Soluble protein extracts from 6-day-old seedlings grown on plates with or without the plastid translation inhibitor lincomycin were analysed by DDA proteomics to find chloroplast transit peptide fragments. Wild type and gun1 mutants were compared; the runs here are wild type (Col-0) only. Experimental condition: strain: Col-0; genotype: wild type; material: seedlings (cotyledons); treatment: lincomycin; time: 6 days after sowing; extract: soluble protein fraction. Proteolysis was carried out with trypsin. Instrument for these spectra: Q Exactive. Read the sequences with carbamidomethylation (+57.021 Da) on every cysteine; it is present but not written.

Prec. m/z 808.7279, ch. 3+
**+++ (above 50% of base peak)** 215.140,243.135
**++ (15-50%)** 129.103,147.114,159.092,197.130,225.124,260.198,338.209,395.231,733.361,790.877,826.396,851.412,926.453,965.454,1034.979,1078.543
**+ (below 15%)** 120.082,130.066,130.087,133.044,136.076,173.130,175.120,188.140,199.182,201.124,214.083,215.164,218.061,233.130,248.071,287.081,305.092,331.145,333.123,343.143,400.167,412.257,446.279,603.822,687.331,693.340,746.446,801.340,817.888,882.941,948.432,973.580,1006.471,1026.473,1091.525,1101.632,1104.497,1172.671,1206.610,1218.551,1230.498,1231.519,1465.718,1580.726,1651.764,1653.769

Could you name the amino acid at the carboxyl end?
K, lysine.

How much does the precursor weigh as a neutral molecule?
Neutral mass: 2423.162 Da; formula: (m/z − 1.00728) × 3.

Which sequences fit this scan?
ELLGCSIADGSDKINGTCSWIK
Assignment confidence: confident, 99%
Alternatives: n/a

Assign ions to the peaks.
a2+	215.140
b2+	243.135
y19++	1034.979
y15++	826.396
y8+	965.454
y1-H2O+	129.103
immonium W	159.092
b3-H2O+	338.209
y17++	926.453
y13++	733.361
y9+	1078.543
y7+	851.412
y1+	147.114
y2+	260.198
b4-H2O+	395.231
y14++	790.877
b2-H2O+	225.124
y18++	1006.471
y20++	1091.525
y13+	1465.718
y16++	882.941
immonium C(cam)	133.044
SI-CO internal	173.130
y15+	1651.764
y1-NH3+	130.087
y5+	693.340
GC internal	218.061
LGC internal	331.145
SI internal	201.124
GCS-H2O internal	287.081
y10++	603.822
GCS internal	305.092
y19-NH3++	1026.473
y3+	446.279
CS internal	248.071
b12+	1218.551
y15-NH3++	817.888
y8-NH3+	948.432

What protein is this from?
Aminopeptidase M1 (APM1, Q8VZH2), residues 517 to 538; the same sequence is also encoded elsewhere (other genes: 1).

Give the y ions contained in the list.
y1, y2, y3, y5, y7, y8, y9, y10, y13, y14, y15, y16, y17, y18, y19 and y20.

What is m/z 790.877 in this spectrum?
That's y14++ at m/z 790.877, in other words the last 14 residues (DGSDKINGTCSWIK), charge 2+.

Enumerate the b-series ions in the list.
b2 and b12.